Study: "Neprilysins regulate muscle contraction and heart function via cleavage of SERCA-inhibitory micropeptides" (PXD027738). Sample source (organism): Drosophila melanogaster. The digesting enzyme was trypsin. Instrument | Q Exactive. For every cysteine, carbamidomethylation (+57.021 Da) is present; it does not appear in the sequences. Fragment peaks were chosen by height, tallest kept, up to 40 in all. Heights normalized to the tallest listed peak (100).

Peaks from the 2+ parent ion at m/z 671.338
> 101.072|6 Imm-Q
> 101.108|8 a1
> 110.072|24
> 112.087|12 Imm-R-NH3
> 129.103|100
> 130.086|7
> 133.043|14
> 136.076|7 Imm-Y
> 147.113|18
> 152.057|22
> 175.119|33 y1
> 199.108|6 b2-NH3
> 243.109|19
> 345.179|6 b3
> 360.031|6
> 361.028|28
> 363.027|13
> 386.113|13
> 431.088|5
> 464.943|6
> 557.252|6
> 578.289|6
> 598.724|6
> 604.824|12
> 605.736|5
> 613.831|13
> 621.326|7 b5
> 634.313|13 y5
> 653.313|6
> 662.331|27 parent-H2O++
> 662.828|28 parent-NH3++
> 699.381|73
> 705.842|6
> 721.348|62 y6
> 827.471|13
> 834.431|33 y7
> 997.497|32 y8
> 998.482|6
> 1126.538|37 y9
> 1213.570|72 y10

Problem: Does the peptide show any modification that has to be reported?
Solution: Negative.

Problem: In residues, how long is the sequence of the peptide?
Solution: Residues: 11.

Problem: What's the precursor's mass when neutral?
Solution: 1340.661 Da, which is the difference m/z − 1.00728 multiplied by 2.

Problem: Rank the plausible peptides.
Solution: KSEYISTEQTR
Probability: 0.99

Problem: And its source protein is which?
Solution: RNA polymerase II-associated factor 1 homolog (atms, Q9VN55), residues 132 to 142.

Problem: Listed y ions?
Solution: y1, y5, y6, y7, y8, y9 and y10.

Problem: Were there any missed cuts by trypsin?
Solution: 1 left uncut: after K1.

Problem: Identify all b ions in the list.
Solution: b3 and b5.